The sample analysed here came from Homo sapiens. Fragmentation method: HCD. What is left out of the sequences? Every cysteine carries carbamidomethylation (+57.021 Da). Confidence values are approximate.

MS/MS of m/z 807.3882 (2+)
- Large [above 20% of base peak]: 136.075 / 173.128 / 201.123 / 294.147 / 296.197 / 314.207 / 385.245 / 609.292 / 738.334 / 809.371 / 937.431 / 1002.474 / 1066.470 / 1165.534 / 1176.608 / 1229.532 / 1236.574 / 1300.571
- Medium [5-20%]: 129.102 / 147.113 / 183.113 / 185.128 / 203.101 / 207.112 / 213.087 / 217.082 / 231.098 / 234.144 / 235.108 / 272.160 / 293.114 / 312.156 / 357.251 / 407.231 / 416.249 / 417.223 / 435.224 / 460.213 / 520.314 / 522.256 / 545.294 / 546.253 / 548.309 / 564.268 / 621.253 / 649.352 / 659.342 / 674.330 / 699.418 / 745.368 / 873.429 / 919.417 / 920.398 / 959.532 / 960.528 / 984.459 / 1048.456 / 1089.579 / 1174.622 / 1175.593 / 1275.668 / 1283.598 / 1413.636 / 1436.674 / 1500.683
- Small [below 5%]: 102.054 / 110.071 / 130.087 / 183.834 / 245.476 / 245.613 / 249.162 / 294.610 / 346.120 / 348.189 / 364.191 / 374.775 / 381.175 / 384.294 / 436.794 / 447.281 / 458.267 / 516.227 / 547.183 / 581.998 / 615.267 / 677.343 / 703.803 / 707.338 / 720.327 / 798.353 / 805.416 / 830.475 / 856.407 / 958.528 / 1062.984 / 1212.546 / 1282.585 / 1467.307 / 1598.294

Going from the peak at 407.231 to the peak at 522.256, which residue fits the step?
The residue mass of aspartate (D) is 115.027, which matches the gap of 115.025.

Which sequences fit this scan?
ISLAYEQAESDIM[+15.9949]K (prob. 99%)

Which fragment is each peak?
102.05 E immonium; 129.10 y1-H2O; 130.09 y1-NH3; 136.08 Y immonium; 147.11 y1; 173.13 a2; 183.11 b2-H2O; 185.13 internal-LA; 201.12 b2; 207.11 internal-AY-CO; 217.08 internal-ES; 235.11 internal-AY; 272.16 internal-SLA; 293.11 internal-YE; 294.15 y2; 296.20 b3-H2O; 314.21 b3; 348.19 internal-LAY; 357.25 a4; 385.25 b4; 407.23 y3; 435.22 internal-SLAY; 460.21 y8-H2O 2+; 520.31 a5; 522.26 y4; 545.29 y5-CH4SO; 548.31 b5; 609.29 y5; 615.27 y10 2+; 649.35 a6; 659.34 b6-H2O; 674.33 y6-CH4SO; 677.34 b6; 707.34 y12 2+; 720.33 y6-H2O; 738.33 y6; 745.37 y7-CH4SO; 805.42 b7; 809.37 y7; 873.43 y8-CH4SO; 919.42 y8-H2O; 920.40 y8-NH3; 937.43 y8; 1002.47 y9-CH4SO; 1048.46 y9-H2O; 1066.47 y9; 1165.53 y10-CH4SO; 1229.53 y10; 1236.57 y11-CH4SO; 1300.57 y11; 1500.68 y13

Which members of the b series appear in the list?
b2, b3, b4, b5, b6 and b7.